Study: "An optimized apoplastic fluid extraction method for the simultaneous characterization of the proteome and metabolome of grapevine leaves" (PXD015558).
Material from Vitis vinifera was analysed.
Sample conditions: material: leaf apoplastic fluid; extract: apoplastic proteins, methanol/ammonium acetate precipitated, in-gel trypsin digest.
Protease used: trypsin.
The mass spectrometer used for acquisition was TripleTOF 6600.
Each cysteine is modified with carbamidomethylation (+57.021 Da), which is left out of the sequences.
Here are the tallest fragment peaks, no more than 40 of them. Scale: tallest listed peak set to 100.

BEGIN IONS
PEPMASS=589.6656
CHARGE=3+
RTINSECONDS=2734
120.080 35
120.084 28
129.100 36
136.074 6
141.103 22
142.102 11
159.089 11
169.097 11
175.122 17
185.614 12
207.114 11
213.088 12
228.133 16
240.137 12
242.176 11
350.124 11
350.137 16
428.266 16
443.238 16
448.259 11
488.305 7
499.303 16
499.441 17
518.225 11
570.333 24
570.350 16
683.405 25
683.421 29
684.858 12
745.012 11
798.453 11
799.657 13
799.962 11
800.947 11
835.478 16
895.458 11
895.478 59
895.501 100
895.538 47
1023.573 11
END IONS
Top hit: PASFDLLKPDIAAPGVR (0.99)
Formula: C81H131N21O23
Theoretical neutral mass: 1765.9727 Da
Intensity explained: 51%
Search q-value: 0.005
Protein's organism: Vitis vinifera
Specificity: one end was not made by the enzyme
Stretches of unproven order: S3-D5, P14-V16
Interpreted peaks:
imm. F	120.080
a2	141.103
b2	169.097
y1	175.122
int. PD	213.088
a3	228.133
int. AAP	240.137
int. SFD	350.137
y4	428.266
y9++	448.259
y5	499.303
b5	518.225
y6	570.333
y7	683.421
y8	798.453
y15++	799.962
y16++	835.478
y9	895.501
y10	1023.573